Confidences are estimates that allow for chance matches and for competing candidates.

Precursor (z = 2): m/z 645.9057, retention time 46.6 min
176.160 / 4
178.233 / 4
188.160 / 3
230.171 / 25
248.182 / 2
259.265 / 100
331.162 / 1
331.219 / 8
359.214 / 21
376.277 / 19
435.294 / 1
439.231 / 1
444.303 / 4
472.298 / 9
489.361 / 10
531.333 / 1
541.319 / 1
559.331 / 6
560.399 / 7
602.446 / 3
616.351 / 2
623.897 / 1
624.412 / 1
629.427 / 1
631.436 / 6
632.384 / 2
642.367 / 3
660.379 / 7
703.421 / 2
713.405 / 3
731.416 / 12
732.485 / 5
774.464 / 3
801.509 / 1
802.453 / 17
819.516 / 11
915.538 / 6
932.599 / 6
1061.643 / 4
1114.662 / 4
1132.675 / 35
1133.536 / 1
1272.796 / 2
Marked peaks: 376.277: y1 | 489.361: y2 | 560.399: y3 | 631.436: y4 | 732.485: y5 | 819.516: y6 | 932.599: y7 | 359.214: b1 | 472.298: b2 | 559.331: b3 | 660.379: b4 | 731.416: b5 | 802.453: b6 | 915.538: b7 | 801.509: y6-H2O | 541.319: b3-H2O | 642.367: b4-H2O | 713.405: b5-H2O | 331.219: a1 | 444.303: a2 | 531.333: a3 | 632.384: a4 | 703.421: a5 | 774.464: a6 | 331.162: internal STAA | 230.171: whole tag
First choice: [+229.1629]-EISTAALK[+229.1629]
Estimated probability: 99%
Lower-ranked matches: none
Modified residues: a TMT 6/10/11-plex tag on the N-terminus and a TMT 6/10/11-plex tag on K8
Calculated monoisotopic mass: 1289.7960 Da
Precursor error: +0.6 ppm
Cleavages seen: 7 of 7
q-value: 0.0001
Protein: Putative sulfurtransferase YtwF (ytwF, O32072)
Location: 5-12
Measured neutral mass: 1289.797 Da
Stretches of unproven order: none

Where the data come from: Sample organism: Bacillus subtilis PY79. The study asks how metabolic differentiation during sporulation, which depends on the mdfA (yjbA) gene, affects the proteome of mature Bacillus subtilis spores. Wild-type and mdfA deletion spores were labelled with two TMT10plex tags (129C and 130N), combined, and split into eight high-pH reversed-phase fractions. Sample details: strain: PY79; material: mature spores; extract: high pH reversed-phase peptide fraction; fraction: 4. Proteolysis: trypsin. Data acquired on Orbitrap Fusion.